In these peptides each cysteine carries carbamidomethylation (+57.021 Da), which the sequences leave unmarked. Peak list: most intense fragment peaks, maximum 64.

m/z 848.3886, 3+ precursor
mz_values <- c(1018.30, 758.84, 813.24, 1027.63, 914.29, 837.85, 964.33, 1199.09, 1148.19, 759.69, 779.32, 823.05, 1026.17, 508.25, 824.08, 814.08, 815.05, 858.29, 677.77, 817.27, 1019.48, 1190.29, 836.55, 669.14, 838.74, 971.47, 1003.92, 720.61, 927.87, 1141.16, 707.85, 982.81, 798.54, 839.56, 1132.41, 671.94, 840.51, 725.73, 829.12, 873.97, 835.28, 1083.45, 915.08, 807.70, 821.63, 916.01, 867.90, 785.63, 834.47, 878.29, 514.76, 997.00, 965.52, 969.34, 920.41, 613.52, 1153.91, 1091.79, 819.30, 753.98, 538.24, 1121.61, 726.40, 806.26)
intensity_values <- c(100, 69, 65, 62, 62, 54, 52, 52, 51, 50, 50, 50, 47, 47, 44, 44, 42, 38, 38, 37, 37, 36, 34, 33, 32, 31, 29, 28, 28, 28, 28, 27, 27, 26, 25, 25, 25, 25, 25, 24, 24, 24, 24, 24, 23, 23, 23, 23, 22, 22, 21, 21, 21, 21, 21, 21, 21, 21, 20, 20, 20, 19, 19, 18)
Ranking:
- MMFQTDDELNQYLENYFLTK (confidence 0.90)
PTMs: none; Formula: C114H167N25O37S2; Monoisotopic mass: 2542.1396 Da; Precursor error: +1.7 ppm; Cleavages seen: 10 of 19; Residues whose order the peaks leave open: F3-Q4, T5-D7, E8-N10, E14-Y16, L18-T19
Ions assigned:
| m/z | ion |
|---|---|
| 508.25 | y4 |
| 538.24 | b4 |
| 613.52 | b10(2+) |
| 677.77 | b11(2+) |
| 758.84 | b12(2+) |
| 806.26 | b13-18(2+) |
| 837.85 | y13(2+) |
| 914.29 | y7 |
| 927.87 | b15-18(2+) |
| 1003.92 | y16(2+) |
| 1018.30 | b16(2+) |
| 1027.63 | y8 |
| 1091.79 | b17(2+) |
| 1141.16 | y18(2+) |
| 1190.29 | y9 or b19-18(2+) |
| 1199.09 | b19(2+) |

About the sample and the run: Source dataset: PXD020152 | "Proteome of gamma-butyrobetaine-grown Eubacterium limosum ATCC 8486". The specimen is from Eubacterium limosum. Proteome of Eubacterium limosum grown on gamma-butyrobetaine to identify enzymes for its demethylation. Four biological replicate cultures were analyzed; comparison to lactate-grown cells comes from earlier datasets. The sample: strain: ATCC 8486; genome: CP019962.1; material: cells; treatment: gamma-butyrobetaine as growth substrate; dose: 50 mM; medium: defined anaerobic low salt medium. The peptides come from proteins digested with trypsin. Instrument for these spectra: Orbitrap Fusion. Fragment m/z values are accurate only to about 0.5.